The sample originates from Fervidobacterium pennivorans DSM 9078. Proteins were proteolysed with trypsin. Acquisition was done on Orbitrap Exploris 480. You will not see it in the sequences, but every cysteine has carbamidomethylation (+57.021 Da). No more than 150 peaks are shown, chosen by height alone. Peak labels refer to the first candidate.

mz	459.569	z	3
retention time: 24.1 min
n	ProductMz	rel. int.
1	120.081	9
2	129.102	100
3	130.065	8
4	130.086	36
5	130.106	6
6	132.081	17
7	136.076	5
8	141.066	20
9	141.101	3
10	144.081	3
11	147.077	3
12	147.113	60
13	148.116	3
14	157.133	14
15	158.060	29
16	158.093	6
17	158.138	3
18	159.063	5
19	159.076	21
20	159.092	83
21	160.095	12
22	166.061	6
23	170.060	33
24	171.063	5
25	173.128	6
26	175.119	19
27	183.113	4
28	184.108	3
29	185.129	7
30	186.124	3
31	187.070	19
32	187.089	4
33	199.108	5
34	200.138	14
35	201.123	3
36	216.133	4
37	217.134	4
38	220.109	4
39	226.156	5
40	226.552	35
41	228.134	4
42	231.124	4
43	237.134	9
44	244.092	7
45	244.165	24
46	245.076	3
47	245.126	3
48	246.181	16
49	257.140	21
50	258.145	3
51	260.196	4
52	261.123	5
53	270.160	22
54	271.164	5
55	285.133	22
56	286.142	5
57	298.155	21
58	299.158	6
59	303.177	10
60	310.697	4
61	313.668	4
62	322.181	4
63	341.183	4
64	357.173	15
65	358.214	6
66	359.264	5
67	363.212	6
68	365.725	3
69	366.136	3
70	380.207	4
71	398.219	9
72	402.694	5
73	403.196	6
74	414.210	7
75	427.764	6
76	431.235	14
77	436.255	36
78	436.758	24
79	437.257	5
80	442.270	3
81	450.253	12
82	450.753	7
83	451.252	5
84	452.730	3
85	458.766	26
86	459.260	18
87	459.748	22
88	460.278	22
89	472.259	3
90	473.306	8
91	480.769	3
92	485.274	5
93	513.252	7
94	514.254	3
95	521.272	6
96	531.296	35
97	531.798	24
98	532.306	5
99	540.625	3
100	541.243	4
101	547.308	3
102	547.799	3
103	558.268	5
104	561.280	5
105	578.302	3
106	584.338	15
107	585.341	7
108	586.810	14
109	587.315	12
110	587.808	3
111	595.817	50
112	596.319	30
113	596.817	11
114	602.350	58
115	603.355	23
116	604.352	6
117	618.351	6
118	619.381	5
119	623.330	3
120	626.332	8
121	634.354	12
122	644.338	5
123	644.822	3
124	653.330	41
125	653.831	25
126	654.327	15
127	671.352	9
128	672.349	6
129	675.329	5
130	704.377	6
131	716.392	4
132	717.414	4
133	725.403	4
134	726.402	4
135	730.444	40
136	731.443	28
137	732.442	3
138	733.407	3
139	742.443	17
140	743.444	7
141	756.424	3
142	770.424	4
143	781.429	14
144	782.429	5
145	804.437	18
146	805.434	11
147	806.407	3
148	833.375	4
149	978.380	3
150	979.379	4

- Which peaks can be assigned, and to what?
  immonium Y at 136.076, y1-NH3 at 158.093, a2 at 159.076, y1 at 175.119, b2 at 187.070, y3 at 303.177, y4-NH3 at 414.210, y4 at 431.235, y8-NH3(2+) at 472.259, y8(2+) at 480.769, y9(2+) at 531.296, y9(2+)+i at 531.798, y10-H2O(2+) at 586.810, y10-H2O(2+)+i at 587.315, y10(2+) at 595.817, y10(2+)+i at 596.319, y10(2+)+2i at 596.817, y11-NH3(2+) at 644.822, y11(2+) at 653.330, y11(2+)+i at 653.831, y11(2+)+2i at 654.327, y7 at 804.437, y7+i at 805.434, b7 at 833.375

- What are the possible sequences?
  ADETRPYLQGAR, high

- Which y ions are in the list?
  y1, y3, y4, y7, y8, y9, y10 and y11.

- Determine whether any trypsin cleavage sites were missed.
  No missed sites.

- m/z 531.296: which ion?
  Peak at m/z 531.296, assigned y9(2+): the last 9 residues (TRPYLQGAR), charge 2+.

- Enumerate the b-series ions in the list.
  b2 and b7.